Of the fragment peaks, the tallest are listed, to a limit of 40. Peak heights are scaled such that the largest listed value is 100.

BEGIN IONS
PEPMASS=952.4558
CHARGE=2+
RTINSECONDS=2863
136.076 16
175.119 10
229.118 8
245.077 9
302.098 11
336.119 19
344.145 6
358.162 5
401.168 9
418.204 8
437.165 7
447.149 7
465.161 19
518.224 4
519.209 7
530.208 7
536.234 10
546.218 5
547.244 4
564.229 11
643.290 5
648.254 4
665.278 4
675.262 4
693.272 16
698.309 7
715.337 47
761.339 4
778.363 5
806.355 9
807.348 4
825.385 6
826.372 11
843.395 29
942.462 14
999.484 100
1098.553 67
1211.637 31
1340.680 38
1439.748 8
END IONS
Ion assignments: y10 (1098.553), y12 (1340.680), y11 (1211.637), b4 (465.161), b3 (336.119), b6 (693.272), immonium Y (136.076), int(GDE) (302.098), b5 (564.229), a5 (536.234), y1 (175.119), int(GDEV) (401.168), int(DE) (245.077), b7 (806.355), int(EV) (229.118), y13 (1439.748), b4-H2O (447.149), a4 (437.165), int(DEV) (344.145), a7 (778.363), int(EVE) (358.162), b5-H2O (546.218), b6-H2O (675.262), a6 (665.278)
Best hit: YGDEVEIIGVQPAENDR
Probability correct: 0.90
Formula: C81H126N22O31
Mass error: +0.6 ppm
Intensity explained: 56%
Backbone bonds with an ion: 6 of 16
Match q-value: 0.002
Observed mass: 1902.897 Da
Residues whose order the peaks leave open: Y1-D3, I8-D16

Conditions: Sample conditions: organism: Metallosphaera javensis and Candidatus Micrarchaeota ARM-1; material: whole cells; treatment: co-culture with symbiont ARM-1. The digesting enzyme was trypsin. Instrument and fragmentation method: Orbitrap Exploris 480, HCD.